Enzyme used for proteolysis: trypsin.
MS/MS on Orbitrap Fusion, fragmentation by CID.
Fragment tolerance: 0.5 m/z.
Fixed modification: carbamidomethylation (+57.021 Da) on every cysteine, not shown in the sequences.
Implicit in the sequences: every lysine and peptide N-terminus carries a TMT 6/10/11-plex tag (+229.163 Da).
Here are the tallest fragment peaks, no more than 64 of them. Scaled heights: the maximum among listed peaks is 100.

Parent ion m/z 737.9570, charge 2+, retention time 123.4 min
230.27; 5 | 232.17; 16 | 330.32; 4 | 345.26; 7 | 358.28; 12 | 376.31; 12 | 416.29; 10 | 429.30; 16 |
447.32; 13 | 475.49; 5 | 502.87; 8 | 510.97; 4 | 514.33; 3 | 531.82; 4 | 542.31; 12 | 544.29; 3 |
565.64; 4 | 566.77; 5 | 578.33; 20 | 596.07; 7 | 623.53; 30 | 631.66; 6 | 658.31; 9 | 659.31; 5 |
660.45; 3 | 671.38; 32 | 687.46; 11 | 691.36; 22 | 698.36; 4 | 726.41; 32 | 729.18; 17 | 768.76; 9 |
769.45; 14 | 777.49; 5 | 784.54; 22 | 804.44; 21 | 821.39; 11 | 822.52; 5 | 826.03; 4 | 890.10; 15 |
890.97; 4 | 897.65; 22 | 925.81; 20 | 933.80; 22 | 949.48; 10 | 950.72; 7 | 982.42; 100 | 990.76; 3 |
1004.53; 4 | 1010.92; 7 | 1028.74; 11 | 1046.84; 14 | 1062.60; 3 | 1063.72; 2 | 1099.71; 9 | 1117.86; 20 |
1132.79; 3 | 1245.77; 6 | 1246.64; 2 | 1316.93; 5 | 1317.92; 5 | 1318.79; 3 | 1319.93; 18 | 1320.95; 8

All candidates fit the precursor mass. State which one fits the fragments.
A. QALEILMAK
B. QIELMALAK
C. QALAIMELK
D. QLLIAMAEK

The peptide is QALEILMAK (A). Ion types: b and y; matched: 16 for A, 9 for B, 9 for C and 7 for D.

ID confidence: confident, 99%
Fragment assignments: 330.32 (a1), 358.28 (b1), 376.31 (y1), 429.30 (b2), 447.32 (y2), 514.33 (a3), 542.31 (b3), 578.33 (y3), 671.38 (b4), 691.36 (y4), 729.18 (parent-18(2+)), 784.54 (b5), 804.44 (y5), 897.65 (b6), 933.80 (y6), 1028.74 (b7 or y7-18), 1046.84 (y7), 1099.71 (b8), 1117.86 (y8)